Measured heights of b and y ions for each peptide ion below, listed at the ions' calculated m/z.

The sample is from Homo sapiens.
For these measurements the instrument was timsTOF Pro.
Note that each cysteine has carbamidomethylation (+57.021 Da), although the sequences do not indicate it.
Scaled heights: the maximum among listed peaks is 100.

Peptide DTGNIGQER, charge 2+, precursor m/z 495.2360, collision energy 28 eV
432.220 66 y3
489.242 100 y4
501.230 52 b5
602.326 79 y5
716.369 41 y6
773.390 89 y7
874.438 40 y8

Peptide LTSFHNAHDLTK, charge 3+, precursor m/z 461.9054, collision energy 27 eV
215.139 100 b2
342.687 89 y6²⁺
468.238 52 y8²⁺
585.289 85 y10²⁺
613.330 82 y5
635.812 56 y11²⁺
684.367 47 y6
700.341 74 b6
771.378 78 b7
798.410 53 y7
935.469 46 y8
1023.464 60 b9

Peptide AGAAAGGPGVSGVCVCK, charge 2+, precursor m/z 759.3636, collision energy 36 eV
271.140 100 b4
307.143 50 y2
342.177 38 b5
399.199 44 b6
406.212 28 y3
456.220 32 b7
566.242 38 y4
610.294 39 b9
665.311 26 y5
709.363 18 b10
722.332 39 y6
796.395 50 b11
809.364 72 y7
908.433 21 y8
952.485 21 b13
965.454 34 y9
1062.507 34 y10
1119.529 63 y11
1176.550 42 y12
1247.587 28 y13
1371.614 25 b16

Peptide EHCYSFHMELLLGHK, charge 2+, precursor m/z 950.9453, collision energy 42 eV
427.139 69 b3
567.361 63 y5
677.235 67 b5
680.445 95 y6
809.488 10 y7
824.303 55 b6
940.528 28 y8
961.362 62 b7
1077.587 43 y9
1221.445 100 b9
1474.751 39 y12
1617.719 34 b13

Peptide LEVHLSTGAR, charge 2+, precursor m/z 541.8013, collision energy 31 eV
404.225 82 y4
491.257 100 y5
604.341 52 y6
741.400 71 y7
837.446 52 b8
840.469 80 y8
908.484 49 b9
969.511 59 y9

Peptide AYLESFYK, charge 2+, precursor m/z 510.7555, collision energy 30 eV
310.176 28 y2
348.192 59 b3
457.245 28 y3
477.234 55 b4
544.277 78 y4
673.319 47 y5
786.403 100 y6
949.467 20 y7